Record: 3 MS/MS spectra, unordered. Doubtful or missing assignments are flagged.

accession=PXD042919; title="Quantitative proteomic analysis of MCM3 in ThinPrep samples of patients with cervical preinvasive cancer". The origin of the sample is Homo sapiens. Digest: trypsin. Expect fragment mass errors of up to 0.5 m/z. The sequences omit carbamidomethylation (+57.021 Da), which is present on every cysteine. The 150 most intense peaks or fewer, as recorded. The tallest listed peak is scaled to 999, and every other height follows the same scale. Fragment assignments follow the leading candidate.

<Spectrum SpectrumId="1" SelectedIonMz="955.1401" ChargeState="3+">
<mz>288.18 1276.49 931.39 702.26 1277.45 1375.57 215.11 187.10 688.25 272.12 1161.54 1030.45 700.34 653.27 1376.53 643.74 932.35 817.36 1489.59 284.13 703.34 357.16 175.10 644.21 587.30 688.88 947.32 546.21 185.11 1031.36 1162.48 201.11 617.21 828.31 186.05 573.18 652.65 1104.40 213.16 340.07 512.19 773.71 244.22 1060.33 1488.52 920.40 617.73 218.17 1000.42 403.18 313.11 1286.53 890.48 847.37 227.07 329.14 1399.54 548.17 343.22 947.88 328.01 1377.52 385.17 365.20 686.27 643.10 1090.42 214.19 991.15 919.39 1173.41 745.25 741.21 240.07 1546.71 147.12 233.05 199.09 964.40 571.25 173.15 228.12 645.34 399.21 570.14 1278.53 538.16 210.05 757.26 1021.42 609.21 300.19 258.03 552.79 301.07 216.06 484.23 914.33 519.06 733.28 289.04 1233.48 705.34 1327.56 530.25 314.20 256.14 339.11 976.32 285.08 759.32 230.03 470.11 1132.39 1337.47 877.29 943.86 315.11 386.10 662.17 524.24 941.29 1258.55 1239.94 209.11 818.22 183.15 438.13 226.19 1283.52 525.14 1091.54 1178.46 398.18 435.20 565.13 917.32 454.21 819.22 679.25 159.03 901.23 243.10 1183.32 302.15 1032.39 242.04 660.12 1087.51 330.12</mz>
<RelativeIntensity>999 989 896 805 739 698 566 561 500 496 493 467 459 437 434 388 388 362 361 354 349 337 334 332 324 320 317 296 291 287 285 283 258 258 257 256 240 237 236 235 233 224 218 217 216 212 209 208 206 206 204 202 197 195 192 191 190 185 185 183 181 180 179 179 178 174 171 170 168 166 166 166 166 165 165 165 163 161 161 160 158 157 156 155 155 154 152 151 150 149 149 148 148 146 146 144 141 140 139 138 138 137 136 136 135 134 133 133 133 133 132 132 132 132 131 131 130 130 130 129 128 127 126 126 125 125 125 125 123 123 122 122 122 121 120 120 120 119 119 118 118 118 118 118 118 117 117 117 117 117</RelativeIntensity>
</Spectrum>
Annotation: y2 (288.18) | y11 (1276.49) | y8 (931.39) | y6 (702.26) | y11 isotope (1277.45) | y12 (1375.57) | b2 (215.11) | a2 (187.10) | b13++ (688.25) | b3 (272.12) | y10 (1161.54) | y9 (1030.45) | b12++ (653.27) | y12 isotope (1376.53) | y8 isotope (932.35) | y7 (817.36) | y6 isotope (703.34) | y1 (175.10) | b6-H2O (587.30) | y4 (546.21) | y9 isotope (1031.36) | y10 isotope (1162.48) | y3 (403.18) | b5 (548.17) | b4 (385.17) | y5 (645.34) | b10++ (552.79) | y8-NH3 (914.33) | b7 (733.28) | b11 (1233.48) | b5-H2O (530.25) | y11-H2O (1258.55) | y7 isotope (818.22) | b17++ (917.32) | b10-NH3 (1087.51)
Likeliest peptide: TLGLYGKDQQEAALVDMVNDGVE[+14.0157]DLR, probability 85%; alternatively TLGLYGKDQQEAALVDMVNDGVED[+14.0157]LR, probability 5%
These differ only in where the modification sits.

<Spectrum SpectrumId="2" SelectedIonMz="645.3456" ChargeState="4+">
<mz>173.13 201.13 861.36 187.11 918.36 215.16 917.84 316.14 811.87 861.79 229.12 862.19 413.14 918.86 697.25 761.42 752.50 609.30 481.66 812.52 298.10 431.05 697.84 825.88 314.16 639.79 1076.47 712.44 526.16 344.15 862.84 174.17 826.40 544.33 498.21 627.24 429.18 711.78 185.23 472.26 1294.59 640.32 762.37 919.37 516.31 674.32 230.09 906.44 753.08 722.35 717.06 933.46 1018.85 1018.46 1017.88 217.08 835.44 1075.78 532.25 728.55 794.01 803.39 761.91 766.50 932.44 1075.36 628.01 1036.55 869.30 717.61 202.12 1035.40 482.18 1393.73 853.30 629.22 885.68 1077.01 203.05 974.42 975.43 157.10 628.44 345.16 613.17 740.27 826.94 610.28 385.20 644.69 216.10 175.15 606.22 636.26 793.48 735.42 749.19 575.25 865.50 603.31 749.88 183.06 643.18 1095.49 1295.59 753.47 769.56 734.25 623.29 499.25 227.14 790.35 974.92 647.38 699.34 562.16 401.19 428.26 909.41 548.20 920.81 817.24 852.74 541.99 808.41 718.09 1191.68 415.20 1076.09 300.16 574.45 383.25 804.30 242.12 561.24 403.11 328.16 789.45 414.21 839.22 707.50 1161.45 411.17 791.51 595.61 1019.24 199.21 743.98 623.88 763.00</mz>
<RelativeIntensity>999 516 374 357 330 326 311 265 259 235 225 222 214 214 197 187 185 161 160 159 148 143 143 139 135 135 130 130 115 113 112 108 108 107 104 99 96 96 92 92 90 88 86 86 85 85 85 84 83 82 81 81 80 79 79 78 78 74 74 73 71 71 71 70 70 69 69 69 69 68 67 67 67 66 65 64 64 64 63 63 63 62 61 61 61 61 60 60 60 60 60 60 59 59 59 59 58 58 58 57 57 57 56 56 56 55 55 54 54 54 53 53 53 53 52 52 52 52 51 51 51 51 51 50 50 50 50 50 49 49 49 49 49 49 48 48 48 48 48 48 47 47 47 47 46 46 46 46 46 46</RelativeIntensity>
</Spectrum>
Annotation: none
Likeliest peptide: no peptide assigned

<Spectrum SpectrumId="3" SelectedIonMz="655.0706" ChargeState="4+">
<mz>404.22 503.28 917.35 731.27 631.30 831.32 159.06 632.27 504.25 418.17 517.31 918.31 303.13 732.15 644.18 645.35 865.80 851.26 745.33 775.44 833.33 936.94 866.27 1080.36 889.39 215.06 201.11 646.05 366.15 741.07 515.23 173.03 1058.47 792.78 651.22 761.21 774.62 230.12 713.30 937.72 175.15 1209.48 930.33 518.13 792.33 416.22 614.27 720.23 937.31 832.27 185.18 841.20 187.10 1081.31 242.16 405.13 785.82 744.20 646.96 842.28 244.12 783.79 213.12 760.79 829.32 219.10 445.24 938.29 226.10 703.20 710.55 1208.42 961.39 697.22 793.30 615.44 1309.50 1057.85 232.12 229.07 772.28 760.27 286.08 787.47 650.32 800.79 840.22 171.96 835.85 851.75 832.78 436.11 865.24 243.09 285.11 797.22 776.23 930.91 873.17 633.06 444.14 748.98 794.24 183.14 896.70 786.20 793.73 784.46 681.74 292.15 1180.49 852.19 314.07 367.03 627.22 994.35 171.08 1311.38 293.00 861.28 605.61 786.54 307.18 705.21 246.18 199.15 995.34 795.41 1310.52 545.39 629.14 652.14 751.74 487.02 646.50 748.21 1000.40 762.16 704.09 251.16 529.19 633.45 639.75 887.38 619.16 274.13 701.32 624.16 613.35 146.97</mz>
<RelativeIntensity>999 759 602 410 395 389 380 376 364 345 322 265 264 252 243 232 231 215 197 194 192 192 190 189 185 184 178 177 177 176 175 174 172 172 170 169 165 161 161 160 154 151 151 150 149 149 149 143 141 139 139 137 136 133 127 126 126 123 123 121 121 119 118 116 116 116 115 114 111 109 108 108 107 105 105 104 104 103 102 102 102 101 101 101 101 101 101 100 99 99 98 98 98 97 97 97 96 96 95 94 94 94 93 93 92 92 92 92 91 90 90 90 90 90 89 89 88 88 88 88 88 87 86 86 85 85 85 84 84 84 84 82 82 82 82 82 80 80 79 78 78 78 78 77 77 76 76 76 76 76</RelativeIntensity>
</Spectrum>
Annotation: y4 (404.22) | b8 (917.35) | b7 (731.27) | Imm-W (159.06) | y5 (517.31) | b8 isotope (918.31) | y3 (303.13) | b7 isotope (732.15) | b6 (644.18) | y6 (645.35) | b9 (1080.36) | y2-NH3 (215.06) | b7++ (366.15) | b5 (515.23) | b7-H2O (713.30) | y1 (175.15) | y5 isotope (518.13) | b9 isotope (1081.31) | y4 isotope (405.13) | b2 (244.12) | b2-H2O (226.10) | b10 (1208.42) | b11 (1309.50) | y2 (232.12) | y3-NH3 (286.08) | b13++ (800.79) | y3-H2O (285.11) | b4 (444.14) | b6-NH3 or y6-H2O (627.22) | b11 isotope (1310.52) | y8 (887.38) | y17+++ (701.32)
Likeliest peptide: SRAEAESWYQTKYEELQITAGR isolated at M+1, probability 70%; alternatively SRAEAESWYQ[+0.9840]TKYEELQITAGR, probability 10%; alternatively SRAEAESWYQTKYEELQ[+0.9840]ITAGR, probability 5%